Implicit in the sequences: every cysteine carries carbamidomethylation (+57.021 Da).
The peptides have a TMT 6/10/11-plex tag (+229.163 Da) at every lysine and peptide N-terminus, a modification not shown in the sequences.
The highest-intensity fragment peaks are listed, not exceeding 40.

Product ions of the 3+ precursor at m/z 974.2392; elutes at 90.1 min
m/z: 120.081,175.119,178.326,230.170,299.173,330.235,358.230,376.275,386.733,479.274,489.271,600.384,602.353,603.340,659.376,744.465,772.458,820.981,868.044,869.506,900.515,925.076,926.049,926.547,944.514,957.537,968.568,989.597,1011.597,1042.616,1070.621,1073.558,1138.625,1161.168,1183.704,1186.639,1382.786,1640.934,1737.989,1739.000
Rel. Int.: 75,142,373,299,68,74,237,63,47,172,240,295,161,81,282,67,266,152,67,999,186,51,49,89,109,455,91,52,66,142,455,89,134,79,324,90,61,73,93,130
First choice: QMLGLQGLLPPKIETQDIQALR
Probability: 0.99
Modified residues: only the fixed ones; Molecular formula: C125[13C]8H228N32[15N]2O36S; Bonds covered: 15 of 21; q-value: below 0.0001; From protein: NAD-dependent malic enzyme, mitochondrial (ME2, P23368); Residues: 46-67
Fragment annotation:
y1 175.119
intact tag 230.170
int. GLQ 299.173
a1 330.235
b1 358.230
b2 489.271
y5 600.384
b3 602.353
b4 659.376
a5 744.465
b5 772.458
y12^2 820.981
b12^2 868.044
y13^2 869.506
b6 900.515
y14^2 926.049
int. PKIETQ 926.547
y8 944.514
b7 957.537
precursor-NH3^3 968.568
b8 1070.621
y9 1073.558
b17^2 1161.168
b9 1183.704
y10 1186.639
y13 1737.989
y13 13C 1739.000

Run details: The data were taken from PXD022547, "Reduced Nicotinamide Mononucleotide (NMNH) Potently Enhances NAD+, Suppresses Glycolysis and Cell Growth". Biological source: Homo sapiens. Conditions of this sample: material: cultured cells. Cleavage enzyme: trypsin. Acquisition details: instrument Orbitrap Fusion Lumos, fragmentation HCD.